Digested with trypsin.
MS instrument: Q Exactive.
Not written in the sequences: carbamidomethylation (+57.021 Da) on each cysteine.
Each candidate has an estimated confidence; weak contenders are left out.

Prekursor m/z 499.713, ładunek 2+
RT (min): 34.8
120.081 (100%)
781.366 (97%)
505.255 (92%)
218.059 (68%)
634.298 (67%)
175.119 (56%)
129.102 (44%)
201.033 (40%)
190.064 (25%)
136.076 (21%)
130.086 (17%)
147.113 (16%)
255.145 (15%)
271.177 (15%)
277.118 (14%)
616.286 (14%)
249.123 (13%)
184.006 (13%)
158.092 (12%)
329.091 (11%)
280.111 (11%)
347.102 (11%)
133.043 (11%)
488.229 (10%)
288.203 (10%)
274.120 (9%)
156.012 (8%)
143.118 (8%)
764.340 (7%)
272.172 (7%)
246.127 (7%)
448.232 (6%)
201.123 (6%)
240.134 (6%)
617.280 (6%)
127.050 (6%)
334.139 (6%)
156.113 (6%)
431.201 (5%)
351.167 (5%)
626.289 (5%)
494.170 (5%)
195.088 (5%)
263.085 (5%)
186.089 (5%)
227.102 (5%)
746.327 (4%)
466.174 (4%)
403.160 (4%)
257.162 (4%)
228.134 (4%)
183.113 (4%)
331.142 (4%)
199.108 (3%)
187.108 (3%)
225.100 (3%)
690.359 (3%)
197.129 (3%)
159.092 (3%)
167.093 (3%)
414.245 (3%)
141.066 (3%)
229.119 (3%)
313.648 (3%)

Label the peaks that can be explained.
imm(F)	120.081
imm(C(cam))	133.043
y1-NH3	158.092
y1	175.119
a2	190.064
b2	218.059
int. CI-CO	246.127
int. FE-CO	249.123
y2-NH3	271.177
int. CI	274.120
int. FE	277.118
y2	288.203
int. EGC-H2O	329.091
int. GCI	331.142
int. FEG	334.139
int. EGC	347.102
y3	448.232
a4	466.174
y4-NH3	488.229
b4	494.170
y4	505.255
y5-H2O	616.286
y5	634.298
y6-NH3	764.340
y6	781.366

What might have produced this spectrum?
GCFEGCIR
Probability: 99%
Other contenders: none

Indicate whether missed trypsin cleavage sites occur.
Missed cleavages: none.

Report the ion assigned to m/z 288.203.
mz=288.203; ion=y2; description=the last 2 residues (IR), charge 1+

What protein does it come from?
Conserved domain protein (TDE_2737, Q73J39), residues 145 to 152.

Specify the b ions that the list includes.
b2 and b4.